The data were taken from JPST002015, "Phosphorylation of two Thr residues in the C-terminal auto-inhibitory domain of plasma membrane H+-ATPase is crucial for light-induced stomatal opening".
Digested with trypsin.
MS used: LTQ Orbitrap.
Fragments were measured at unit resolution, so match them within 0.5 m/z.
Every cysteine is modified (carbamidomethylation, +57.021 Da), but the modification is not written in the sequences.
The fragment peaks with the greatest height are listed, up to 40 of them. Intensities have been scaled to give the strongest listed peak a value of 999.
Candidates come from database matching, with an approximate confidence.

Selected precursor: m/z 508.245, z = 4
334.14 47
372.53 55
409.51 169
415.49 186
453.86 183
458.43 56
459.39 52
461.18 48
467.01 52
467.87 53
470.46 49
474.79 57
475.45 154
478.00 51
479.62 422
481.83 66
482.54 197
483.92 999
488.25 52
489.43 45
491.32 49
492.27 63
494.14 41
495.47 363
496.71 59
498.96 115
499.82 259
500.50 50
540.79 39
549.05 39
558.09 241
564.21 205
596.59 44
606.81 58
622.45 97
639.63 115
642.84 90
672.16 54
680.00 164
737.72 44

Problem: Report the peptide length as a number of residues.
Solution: Number of residues: 17.

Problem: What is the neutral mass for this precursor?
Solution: It is 2028.951 Da, since (m/z − 1.00728) × 4 gives that value.

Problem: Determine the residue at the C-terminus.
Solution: Lysine (K).

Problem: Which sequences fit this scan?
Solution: NKS[Phospho]FDDEDSTRKPIAVK - 98%

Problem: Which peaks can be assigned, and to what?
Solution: 500.50: y9++, 558.09: y10++, 622.45: y11++, 415.49: y11+++, 680.00: y12++, 672.16: b5, 639.63: y16+++ or b11-H3PO4++, 483.92: parent-H3PO4++++